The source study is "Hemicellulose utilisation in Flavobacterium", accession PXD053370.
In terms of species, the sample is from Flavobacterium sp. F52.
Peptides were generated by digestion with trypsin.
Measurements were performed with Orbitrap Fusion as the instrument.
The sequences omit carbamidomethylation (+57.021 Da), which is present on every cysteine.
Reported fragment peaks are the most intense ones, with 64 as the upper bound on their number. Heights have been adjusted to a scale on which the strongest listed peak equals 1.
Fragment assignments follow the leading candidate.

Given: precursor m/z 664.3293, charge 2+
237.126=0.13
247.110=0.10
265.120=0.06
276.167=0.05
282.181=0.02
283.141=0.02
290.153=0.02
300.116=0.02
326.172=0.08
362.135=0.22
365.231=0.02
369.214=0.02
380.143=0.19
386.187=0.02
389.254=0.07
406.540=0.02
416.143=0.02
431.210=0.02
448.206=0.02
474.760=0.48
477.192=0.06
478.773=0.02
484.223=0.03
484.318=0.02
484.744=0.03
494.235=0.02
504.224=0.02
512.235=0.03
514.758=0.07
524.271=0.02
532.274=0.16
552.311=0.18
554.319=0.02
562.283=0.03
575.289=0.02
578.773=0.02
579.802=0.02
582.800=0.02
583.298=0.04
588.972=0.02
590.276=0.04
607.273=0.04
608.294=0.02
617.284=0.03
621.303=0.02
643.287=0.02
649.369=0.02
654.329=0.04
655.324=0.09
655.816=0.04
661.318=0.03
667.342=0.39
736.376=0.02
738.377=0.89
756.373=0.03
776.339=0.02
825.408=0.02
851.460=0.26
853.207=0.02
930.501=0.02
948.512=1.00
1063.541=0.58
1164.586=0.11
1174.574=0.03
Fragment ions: 237.126 = a2, 247.110 = b2-H2O, 265.120 = b2, 276.167 = y2, 282.181 = int(PIA), 326.172 = int(DPI), 362.135 = b3-H2O, 380.143 = b3, 389.254 = y3, 474.760 = y8++, 477.192 = b4, 532.274 = y9++, 552.311 = y4, 562.283 = a5, 582.800 = y10++, 590.276 = b5, 655.324 = precursor-H2O++, 655.816 = precursor-NH3++, 661.318 = b6, 667.342 = y5, 738.377 = y6, 776.339 = b7, 851.460 = y7, 930.501 = y8-H2O, 948.512 = y8, 1063.541 = y9, 1164.586 = y10
Likeliest peptide: YTDPIADYLTR (almost certain, 99%)
Precursor error: -1.2 ppm
Matched intensity: 85%
Bonds covered: 9 of 10
Protein match: Small ribosomal subunit protein uS8 (rpsH, A0A1G5J7I5)
Residues: 22-32
Neutral mass: 1326.644 Da
Order not fixed by the main ion series: T10-R11